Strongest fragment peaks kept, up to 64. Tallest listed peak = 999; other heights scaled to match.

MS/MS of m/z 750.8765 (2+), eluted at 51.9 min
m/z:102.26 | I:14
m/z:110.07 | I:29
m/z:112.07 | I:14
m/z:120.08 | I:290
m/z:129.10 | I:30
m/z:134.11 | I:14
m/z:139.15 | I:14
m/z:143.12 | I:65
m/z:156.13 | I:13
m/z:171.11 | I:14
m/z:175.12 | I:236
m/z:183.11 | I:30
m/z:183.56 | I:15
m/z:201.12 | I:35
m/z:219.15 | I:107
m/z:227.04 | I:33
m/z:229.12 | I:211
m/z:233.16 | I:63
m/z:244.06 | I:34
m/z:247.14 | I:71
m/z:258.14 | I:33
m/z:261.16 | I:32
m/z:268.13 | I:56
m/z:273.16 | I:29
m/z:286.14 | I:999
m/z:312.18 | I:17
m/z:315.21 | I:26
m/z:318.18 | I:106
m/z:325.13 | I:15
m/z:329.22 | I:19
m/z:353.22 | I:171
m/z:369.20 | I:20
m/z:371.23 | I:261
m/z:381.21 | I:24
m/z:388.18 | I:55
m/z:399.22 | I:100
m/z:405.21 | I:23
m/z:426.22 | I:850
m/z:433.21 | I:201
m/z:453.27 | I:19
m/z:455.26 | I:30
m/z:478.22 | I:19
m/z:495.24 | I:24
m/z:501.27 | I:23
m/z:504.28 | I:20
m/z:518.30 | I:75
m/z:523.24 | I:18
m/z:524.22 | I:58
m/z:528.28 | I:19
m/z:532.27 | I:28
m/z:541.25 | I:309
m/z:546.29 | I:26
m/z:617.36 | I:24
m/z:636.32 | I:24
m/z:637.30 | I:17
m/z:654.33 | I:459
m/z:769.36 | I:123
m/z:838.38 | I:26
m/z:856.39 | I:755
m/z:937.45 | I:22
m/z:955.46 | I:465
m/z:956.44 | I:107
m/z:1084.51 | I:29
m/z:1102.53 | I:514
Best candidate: LDGLFVSDLN[Deamidated]GGHR
Probability: 99%
Modified residues: deamidation on N10 | Calculated mass: 1499.7369 Da | Explained intensity: 88% | Protein match: Low-density lipoprotein receptor-related protein 2 (LRP2, P98164) | Protein positions: 3291-3304 | Protein's organism: Homo sapiens | Measured neutral mass: 1499.738 Da | Stretches of unproven order: L1-D2
Fragment matches:
m/z:102.26 | I:14 | annotation:n/a
m/z:110.07 | I:29 | annotation:immonium H
m/z:112.07 | I:14 | annotation:n/a
m/z:120.08 | I:290 | annotation:immonium F
m/z:129.10 | I:30 | annotation:n/a
m/z:134.11 | I:14 | annotation:n/a
m/z:139.15 | I:14 | annotation:n/a
m/z:143.12 | I:65 | annotation:int GL-CO
m/z:156.13 | I:13 | annotation:n/a
m/z:171.11 | I:14 | annotation:int GL
m/z:175.12 | I:236 | annotation:y1
m/z:183.11 | I:30 | annotation:n/a
m/z:183.56 | I:15 | annotation:n/a
m/z:201.12 | I:35 | annotation:a2
m/z:219.15 | I:107 | annotation:int FV-CO
m/z:227.04 | I:33 | annotation:n/a
m/z:229.12 | I:211 | annotation:b2
m/z:233.16 | I:63 | annotation:int LF-CO
m/z:244.06 | I:34 | annotation:n/a
m/z:247.14 | I:71 | annotation:int FV
m/z:258.14 | I:33 | annotation:a3
m/z:261.16 | I:32 | annotation:int LF
m/z:268.13 | I:56 | annotation:b3-H2O
m/z:273.16 | I:29 | annotation:n/a
m/z:286.14 | I:999 | annotation:b3
m/z:312.18 | I:17 | annotation:y2
m/z:315.21 | I:26 | annotation:n/a
m/z:318.18 | I:106 | annotation:int GLF
m/z:325.13 | I:15 | annotation:n/a
m/z:329.22 | I:19 | annotation:n/a
m/z:353.22 | I:171 | annotation:n/a
m/z:369.20 | I:20 | annotation:y3
m/z:371.23 | I:261 | annotation:a4
m/z:381.21 | I:24 | annotation:b4-H2O
m/z:388.18 | I:55 | annotation:n/a
m/z:399.22 | I:100 | annotation:b4
m/z:405.21 | I:23 | annotation:n/a
m/z:426.22 | I:850 | annotation:y4
m/z:433.21 | I:201 | annotation:int DGLF
m/z:453.27 | I:19 | annotation:n/a
m/z:455.26 | I:30 | annotation:n/a
m/z:478.22 | I:19 | annotation:n/a
m/z:495.24 | I:24 | annotation:n/a
m/z:501.27 | I:23 | annotation:n/a
m/z:504.28 | I:20 | annotation:n/a
m/z:518.30 | I:75 | annotation:a5
m/z:523.24 | I:18 | annotation:n/a
m/z:524.22 | I:58 | annotation:y5-NH3
m/z:528.28 | I:19 | annotation:b5-H2O
m/z:532.27 | I:28 | annotation:n/a
m/z:541.25 | I:309 | annotation:y5
m/z:546.29 | I:26 | annotation:b5
m/z:617.36 | I:24 | annotation:n/a
m/z:636.32 | I:24 | annotation:n/a
m/z:637.30 | I:17 | annotation:n/a
m/z:654.33 | I:459 | annotation:y6
m/z:769.36 | I:123 | annotation:y7
m/z:838.38 | I:26 | annotation:y8-H2O
m/z:856.39 | I:755 | annotation:y8
m/z:937.45 | I:22 | annotation:y9-H2O
m/z:955.46 | I:465 | annotation:y9
m/z:956.44 | I:107 | annotation:n/a
m/z:1084.51 | I:29 | annotation:y10-H2O
m/z:1102.53 | I:514 | annotation:y10

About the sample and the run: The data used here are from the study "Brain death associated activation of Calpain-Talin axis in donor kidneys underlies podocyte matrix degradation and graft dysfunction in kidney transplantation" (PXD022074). In terms of species, the sample is from Homo sapiens. Protease: trypsin. MS instrument: Q Exactive HF.